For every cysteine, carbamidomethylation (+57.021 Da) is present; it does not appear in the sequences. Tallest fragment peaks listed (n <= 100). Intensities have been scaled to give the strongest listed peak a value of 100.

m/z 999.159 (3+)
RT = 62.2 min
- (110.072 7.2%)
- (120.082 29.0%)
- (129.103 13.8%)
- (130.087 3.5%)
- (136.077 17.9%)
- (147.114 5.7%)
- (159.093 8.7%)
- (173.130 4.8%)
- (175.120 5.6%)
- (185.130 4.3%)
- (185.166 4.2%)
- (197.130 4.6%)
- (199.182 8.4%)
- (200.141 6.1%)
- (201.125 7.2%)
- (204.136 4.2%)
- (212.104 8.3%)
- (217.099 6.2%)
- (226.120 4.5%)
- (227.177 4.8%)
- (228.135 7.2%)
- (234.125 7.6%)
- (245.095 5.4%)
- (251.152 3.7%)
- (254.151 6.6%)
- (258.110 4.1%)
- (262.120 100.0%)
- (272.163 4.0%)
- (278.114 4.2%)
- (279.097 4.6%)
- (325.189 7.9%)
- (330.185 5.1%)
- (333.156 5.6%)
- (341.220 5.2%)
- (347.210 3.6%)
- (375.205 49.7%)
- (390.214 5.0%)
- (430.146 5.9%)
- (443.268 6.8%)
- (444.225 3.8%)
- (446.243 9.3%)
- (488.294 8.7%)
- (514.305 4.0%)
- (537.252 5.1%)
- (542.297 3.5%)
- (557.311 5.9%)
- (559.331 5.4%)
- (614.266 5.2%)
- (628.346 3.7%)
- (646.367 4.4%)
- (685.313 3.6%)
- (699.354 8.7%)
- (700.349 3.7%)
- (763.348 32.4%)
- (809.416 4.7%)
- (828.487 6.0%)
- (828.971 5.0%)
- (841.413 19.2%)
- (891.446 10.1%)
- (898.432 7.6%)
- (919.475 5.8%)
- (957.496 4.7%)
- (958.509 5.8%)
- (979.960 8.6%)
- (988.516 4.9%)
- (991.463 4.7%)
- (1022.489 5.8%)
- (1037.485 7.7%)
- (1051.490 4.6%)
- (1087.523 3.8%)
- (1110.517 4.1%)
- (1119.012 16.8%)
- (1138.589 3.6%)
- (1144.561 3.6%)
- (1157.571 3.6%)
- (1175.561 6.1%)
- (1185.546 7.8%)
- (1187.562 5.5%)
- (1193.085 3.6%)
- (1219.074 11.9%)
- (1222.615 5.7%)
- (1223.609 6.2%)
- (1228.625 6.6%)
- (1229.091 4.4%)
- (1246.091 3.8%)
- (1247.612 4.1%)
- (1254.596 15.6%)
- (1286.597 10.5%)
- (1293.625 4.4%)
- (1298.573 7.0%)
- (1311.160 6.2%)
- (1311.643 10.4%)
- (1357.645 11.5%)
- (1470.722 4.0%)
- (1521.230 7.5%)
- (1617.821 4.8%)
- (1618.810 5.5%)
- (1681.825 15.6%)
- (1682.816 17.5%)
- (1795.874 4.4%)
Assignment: FNIIASLYDYNPNLATYMKPEM[Oxidation]WGK
How sure: 0.99
Other possibilities: -
Matched intensity: 72%; Bond coverage: 21 of 24; Stretches of unproven order: F1-N2, P12-N13, P20-E21
Annotation: b2 = 262.120; b3 = 375.205; y6 = 763.348; immonium F = 120.082; y14^2 = 841.413; immonium Y = 136.077; y14 M+1 = 1682.816; y18^2 = 1119.012; y21^2 = 1254.596; y14 = 1681.825; y1-18 = 129.103; y20^2 = 1219.074; y11 = 1357.645; y10 = 1286.597; y7 = 891.446; immonium W = 159.093; b4 = 488.294; y6-64 = 699.354; y16^2 = 979.960; internal II-28 = 199.182; internal NP = 212.104; internal PNL = 325.189; y9 = 1185.546; y17^2 = 1037.485; y15^2 = 898.432; a2 = 234.125; internal SL = 201.125; internal NI = 228.135; internal IAS-18 = 254.151; internal NI-28 = 200.141; y19^2 = 1175.561; y8 = 1022.489; y1 = 147.114; b5 = 559.331; b2-17 = 245.095; internal NII = 341.220; y4 = 537.252; y3 = 390.214; internal SL-28 = 173.130; internal II = 227.177; y14-64 = 1617.821; y14-64^2 = 809.416; internal YD = 279.097; y15 = 1795.874; b6 = 646.367; internal IA = 185.130; internal YN = 278.114; y2 = 204.136; y18-17^2 = 1110.517; y12 = 1470.722; internal IAS = 272.163; y21-17^2 = 1246.091; b6-18 = 628.346; a3 = 347.210; y1-17 = 130.087; b5-17 = 542.297

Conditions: The sample analysed here came from Homo sapiens. Digested with trypsin. Fragmentation | HCD.